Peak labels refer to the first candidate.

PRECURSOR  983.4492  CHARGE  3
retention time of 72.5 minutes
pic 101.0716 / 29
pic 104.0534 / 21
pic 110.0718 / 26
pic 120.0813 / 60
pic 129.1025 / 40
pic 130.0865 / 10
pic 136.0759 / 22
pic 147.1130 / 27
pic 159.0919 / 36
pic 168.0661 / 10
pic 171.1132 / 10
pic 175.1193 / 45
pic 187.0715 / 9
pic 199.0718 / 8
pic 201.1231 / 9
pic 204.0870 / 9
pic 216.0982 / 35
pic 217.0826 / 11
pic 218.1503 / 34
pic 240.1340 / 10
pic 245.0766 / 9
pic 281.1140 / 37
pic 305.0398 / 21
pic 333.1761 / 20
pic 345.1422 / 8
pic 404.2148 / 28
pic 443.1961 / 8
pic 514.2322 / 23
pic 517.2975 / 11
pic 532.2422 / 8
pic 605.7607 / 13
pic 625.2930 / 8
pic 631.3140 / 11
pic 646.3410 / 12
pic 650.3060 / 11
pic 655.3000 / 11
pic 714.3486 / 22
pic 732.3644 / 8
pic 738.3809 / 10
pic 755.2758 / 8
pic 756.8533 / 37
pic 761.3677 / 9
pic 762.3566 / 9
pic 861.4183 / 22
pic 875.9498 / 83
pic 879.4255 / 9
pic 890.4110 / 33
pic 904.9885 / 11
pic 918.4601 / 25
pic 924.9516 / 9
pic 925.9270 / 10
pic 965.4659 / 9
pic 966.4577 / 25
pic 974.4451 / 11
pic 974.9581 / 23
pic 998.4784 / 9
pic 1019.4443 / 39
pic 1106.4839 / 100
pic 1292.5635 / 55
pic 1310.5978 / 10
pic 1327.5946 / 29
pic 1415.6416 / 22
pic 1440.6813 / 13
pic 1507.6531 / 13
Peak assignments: y(1) +K 147.1130, y(2) +A 218.1503, y(3) +D 333.1761, y(4) +A 404.2148, y(5) +L 517.2975, y(6) +E 646.3410, y(7) +D 761.3677, y(8) +E 890.4110, y(9) +E 1019.4443, y(10) +S 1106.4839, y(11) +W 1292.5635, y(13) +SQ 1507.6531, b(12) 1327.5946, b(13) +I 1440.6813, y(1)-18 129.1025, y(1)-17 130.0865, y(2)-17 201.1231, b(11)-18^2 605.7607, b(12)-18^2 655.3000, int. AD 187.0715, int. SE-18 199.0718, int. SQ 216.0982, int. SE 217.0826, int. ED 245.0766, int. SQE 345.1422, imm Q 101.0716, imm M 104.0534, imm H 110.0718, imm W 159.0919
Rank 1: MSQENISVHDSVISQWSEEDELADAK isolated at M+1 (prob. 90%)
Intensity explained: 51% | Backbone bonds with an ion: 13 of 25 | Species: Homo sapiens | Neutral mass: 2947.326 Da (M+1 peak)

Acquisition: The sample was sourced from Homo sapiens. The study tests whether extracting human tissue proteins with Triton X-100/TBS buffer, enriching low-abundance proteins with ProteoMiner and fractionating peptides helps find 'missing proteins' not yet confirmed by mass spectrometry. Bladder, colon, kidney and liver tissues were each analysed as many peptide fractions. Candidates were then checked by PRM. Recorded for this sample: material: bladder tissue; method: LC-MS/MS, Q Exactive HF. Proteins were subjected to digestion with trypsin. Fragmentation was carried out by HCD.